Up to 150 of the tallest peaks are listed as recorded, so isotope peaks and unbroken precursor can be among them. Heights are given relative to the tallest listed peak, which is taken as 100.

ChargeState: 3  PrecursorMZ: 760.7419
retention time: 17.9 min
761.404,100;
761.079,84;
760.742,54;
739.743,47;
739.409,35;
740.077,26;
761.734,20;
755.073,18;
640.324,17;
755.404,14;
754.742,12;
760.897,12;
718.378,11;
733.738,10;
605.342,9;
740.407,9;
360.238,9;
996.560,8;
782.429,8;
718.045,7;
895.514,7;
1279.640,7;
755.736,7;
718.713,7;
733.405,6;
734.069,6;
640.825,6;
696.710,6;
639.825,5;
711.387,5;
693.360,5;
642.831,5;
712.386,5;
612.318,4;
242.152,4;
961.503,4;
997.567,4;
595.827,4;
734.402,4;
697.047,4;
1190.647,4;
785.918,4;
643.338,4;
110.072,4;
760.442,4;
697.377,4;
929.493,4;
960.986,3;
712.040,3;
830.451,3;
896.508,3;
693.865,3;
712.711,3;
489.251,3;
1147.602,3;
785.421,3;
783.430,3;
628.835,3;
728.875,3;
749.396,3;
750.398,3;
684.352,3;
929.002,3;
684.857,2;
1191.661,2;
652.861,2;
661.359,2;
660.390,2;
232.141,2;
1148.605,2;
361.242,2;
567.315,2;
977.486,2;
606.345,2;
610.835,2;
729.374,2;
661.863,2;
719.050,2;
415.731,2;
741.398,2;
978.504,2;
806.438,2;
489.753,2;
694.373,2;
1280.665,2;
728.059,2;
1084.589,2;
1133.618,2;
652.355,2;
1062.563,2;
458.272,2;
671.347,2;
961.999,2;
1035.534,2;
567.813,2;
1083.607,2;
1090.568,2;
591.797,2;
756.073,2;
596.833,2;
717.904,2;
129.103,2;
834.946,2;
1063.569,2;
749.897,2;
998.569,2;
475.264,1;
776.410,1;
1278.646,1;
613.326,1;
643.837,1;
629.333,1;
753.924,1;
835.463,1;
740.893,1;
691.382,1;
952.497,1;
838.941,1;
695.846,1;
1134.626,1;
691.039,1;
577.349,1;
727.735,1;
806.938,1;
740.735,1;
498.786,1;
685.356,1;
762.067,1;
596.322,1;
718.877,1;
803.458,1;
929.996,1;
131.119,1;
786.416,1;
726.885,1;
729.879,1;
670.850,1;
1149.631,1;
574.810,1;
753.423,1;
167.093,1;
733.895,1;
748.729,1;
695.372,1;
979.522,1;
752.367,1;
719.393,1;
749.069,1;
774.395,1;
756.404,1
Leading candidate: RSTIFPQM[Oxidation]IGHTLAVHDGRK (50%) or RSTIFPQM[Oxidation]IGHTIAVHDGRK (50%)
Leucine and isoleucine cannot be told apart here.
Neutral mass: 2279.204 Da
Peak assignments for the leading candidate: 761.079 is precursor 3+ isotope; 760.742 is precursor 3+; 739.743 is precursor-CH4SO 3+ isotope; 739.409 is precursor-CH4SO 3+; 740.077 is precursor-CH4SO 3+ 2nd isotope; 755.073 is precursor-NH3 3+; 755.404 is precursor-NH3 3+ isotope; 754.742 is precursor-H2O 3+; 605.342 is b5; 740.407 is precursor-CH4SO 3+ 3rd isotope; 360.238 is y3; 996.560 is y9; 782.429 is y7; 895.514 is y8; 755.736 is precursor-NH3 3+ 2nd isotope; 711.387 is y6; 693.360 is b12 2+; 642.831 is b11 2+; 712.386 is y6 isotope; 612.318 is y5; 997.567 is y9 isotope; 595.827 is y11 2+; 1190.647 is y11; 785.918 is b14 2+ isotope; 643.338 is b11 2+ isotope; 110.072 is imm H; 960.986 is b17 2+; 830.451 is b7; 693.865 is b12 2+ isotope; 489.251 is b8 2+; 1147.602 is b10; 785.421 is b14 2+; 783.430 is y7 isotope; 684.352 is b12-H2O 2+; 684.857 is b12-H2O 2+ isotope; 1191.661 is y11 isotope; 652.861 is y12 2+ isotope; 1148.605 is b10 isotope; 361.242 is y3 isotope; 567.315 is y10 2+; 977.486 is b8; 606.345 is b5 isotope; 415.731 is b7 2+; 741.398 is b13-NH3 2+; 489.753 is b8 2+ isotope; 1133.618 is y10; 652.355 is y12 2+; 1062.563 is y19 2+; 458.272 is b4; 567.813 is y10 2+ isotope; 1090.568 is b9; 756.073 is precursor-NH3 3+ 3rd isotope; 129.103 is y1-H2O; 834.946 is b15 2+; 998.569 is y9 2nd isotope; 475.264 is y4; 776.410 is b14-H2O 2+; 613.326 is y5 isotope; 643.837 is b11 2+ 2nd isotope; 740.893 is b13-H2O 2+; 952.497 is b17-NH3 2+; 1134.626 is y10 isotope; 577.349 is a5; 498.786 is y9 2+; 685.356 is b12-H2O 2+ 2nd isotope; 786.416 is b14 2+ 2nd isotope; 979.522 is y9-NH3

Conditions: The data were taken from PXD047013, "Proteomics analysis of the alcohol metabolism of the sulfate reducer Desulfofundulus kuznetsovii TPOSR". The biological material was derived from Desulfofundulus sp. TPOSR. Sample details: strain: TPOSR (DSM 110707); genome: GCF_011393055.1; material: cells; treatment: lactate (20 mM) as electron donor; time: mid-exponential phase. Enzyme used for proteolysis: trypsin. MS2 spectra: HCD, acquired on Orbitrap Exploris 480.